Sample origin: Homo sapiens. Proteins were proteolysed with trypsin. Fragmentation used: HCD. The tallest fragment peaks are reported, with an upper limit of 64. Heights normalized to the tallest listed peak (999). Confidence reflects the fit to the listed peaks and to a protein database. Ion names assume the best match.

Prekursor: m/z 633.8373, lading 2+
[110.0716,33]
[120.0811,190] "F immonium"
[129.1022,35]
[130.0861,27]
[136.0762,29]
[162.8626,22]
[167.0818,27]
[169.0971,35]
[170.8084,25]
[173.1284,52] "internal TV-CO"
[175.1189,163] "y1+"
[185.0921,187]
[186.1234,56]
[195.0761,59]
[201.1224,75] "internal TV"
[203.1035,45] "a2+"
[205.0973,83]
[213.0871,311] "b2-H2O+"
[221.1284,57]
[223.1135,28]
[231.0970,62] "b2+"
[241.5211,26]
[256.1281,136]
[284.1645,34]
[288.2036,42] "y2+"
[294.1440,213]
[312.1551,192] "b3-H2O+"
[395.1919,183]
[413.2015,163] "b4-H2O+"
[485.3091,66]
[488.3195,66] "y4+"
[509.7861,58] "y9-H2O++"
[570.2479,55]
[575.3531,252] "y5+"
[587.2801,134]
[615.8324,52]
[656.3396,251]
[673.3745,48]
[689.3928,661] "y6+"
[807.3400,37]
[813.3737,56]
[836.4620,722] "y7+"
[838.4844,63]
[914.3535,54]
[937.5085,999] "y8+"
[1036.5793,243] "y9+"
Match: ETVTFNSSLLR 0.99
Modifications: none | Taxon: Homo sapiens | Order not fixed by the main ion series: E1-T2, S8-L9